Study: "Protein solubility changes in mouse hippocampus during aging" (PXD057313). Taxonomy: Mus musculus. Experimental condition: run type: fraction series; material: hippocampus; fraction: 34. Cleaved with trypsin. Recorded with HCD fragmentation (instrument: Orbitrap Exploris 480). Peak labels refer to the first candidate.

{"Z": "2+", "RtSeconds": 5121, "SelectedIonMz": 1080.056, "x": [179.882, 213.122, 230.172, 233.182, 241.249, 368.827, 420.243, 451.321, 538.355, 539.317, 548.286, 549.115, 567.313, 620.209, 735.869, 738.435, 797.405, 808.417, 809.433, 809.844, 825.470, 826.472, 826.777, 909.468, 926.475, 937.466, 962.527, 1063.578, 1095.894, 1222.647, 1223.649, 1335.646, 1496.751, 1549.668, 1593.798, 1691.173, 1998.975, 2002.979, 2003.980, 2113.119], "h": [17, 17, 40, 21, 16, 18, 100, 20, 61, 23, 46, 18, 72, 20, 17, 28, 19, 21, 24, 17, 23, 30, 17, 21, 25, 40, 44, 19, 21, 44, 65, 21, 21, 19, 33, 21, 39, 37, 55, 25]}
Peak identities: 451.321 is y1 +K[+304.2071], 538.355 is y2 +S, 738.435 is y4 +AE, 825.470 is y5 +S, 962.527 is y6 +H, 1222.647 is y8 +PY, 420.243 is b1 +[+304.2071]-D, 567.313 is b2 +F, 808.417 is b5 +PGS, 937.466 is b6 +E, 539.317 is a2, 909.468 is a6, 1223.649 is y8 iso1
Hits:
- [+304.2071]-DFPGSEPYHSAESK[+304.2071]: firm, 99%
PTMs: a TMTpro tag on the N-terminus and a TMTpro tag on K14
Molecular formula: C84[13C]14H145N19[15N]4O31
Monoisotopic mass: 2158.0828 Da
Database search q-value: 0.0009
Order taken from the database: P3-S5, P7-Y8, A11-E12